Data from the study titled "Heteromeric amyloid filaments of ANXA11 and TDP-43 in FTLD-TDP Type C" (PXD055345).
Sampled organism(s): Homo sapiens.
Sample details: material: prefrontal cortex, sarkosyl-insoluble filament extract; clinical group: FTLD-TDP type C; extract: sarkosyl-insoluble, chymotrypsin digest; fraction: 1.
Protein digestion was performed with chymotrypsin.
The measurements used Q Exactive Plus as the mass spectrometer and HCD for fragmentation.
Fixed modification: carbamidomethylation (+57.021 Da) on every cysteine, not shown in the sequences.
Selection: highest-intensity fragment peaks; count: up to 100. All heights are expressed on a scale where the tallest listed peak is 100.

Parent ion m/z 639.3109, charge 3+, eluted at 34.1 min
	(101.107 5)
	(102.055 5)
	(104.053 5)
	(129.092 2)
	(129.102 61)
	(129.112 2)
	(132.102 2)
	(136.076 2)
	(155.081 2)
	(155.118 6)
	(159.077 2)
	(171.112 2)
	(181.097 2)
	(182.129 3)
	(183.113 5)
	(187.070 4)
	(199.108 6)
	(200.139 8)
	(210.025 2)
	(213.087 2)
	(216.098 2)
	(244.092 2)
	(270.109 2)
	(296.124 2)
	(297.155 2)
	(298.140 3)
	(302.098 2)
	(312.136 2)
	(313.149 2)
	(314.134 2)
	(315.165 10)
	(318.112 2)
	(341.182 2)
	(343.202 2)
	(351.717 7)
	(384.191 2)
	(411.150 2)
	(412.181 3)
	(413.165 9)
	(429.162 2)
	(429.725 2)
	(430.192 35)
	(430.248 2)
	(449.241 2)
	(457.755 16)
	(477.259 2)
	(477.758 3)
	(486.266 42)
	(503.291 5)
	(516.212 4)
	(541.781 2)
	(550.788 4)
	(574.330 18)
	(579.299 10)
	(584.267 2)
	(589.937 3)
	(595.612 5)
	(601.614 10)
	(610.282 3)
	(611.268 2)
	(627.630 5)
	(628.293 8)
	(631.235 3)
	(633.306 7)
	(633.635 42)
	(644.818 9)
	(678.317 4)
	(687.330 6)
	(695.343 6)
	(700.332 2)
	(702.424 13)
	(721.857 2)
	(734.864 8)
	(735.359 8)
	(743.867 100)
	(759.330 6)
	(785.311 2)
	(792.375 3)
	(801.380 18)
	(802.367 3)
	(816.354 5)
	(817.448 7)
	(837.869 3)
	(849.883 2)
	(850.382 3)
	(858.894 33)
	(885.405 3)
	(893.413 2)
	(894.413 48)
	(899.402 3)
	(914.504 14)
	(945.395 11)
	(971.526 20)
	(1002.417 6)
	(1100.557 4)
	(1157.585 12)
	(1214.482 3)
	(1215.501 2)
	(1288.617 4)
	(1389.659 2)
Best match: KADDPTMGEGPDKARSQL
ID confidence: confident, 99%
Mods: none | Theoretical neutral mass: 1914.9105 Da | Precursor mass error: +0.2 ppm | Protein match: Syntaxin-binding protein 1 (STXBP1, P61764) | Residues: 213-230 | Order not fixed by the main ion series: R15-Q17
Peaks accounted for:
101.107 → a1
102.055 → imm. E
104.053 → imm. M
129.112 → imm. R
132.102 → y1
155.081 → internal-GP
159.077 → internal-AD-28
171.112 → internal-PT-28
181.097 → internal-PT-18
182.129 → b2-18
183.113 → b2-17
187.070 → internal-AD
199.108 → internal-PT
200.139 → b2
213.087 → internal-DP
216.098 → internal-SQ
244.092 → internal-GEG
270.109 → internal-GPD
296.124 → internal-DPT-18
297.155 → b3-18
298.140 → b3-17
302.098 → internal-ADD
314.134 → internal-DPT
315.165 → b3
318.112 → internal-MGE
341.182 → internal-PDK
343.202 → y6-17^2+
351.717 → y6^2+
412.181 → b4-18
413.165 → b4-17
429.162 → internal-DDPT
430.192 → b4
449.241 → y8-17^2+
457.755 → y8^2+
477.259 → y9-18^2+
477.758 → y9-17^2+
486.266 → y9^2+
503.291 → y4
516.212 → internal-PTMGE
541.781 → y10-18^2+
550.788 → y10^2+
574.330 → y5
579.299 → y11^2+
610.282 → b6-18
611.268 → b6-17
628.293 → b6
633.306 → precursor-18^3+
633.635 → precursor-17^3+
644.818 → y12^2+
695.343 → y13^2+
702.424 → y6
734.864 → y14-18^2+
735.359 → y14-17^2+
743.867 → y14^2+
759.330 → b7
792.375 → y15-18^2+
801.380 → y15^2+
816.354 → b8
817.448 → y7
849.883 → y16-18^2+
850.382 → y16-17^2+
858.894 → y16^2+
885.405 → y17-18^2+
894.413 → y17^2+
914.504 → y8
945.395 → b9
971.526 → y9
1002.417 → b10
1100.557 → y10
1157.585 → y11
1288.617 → y12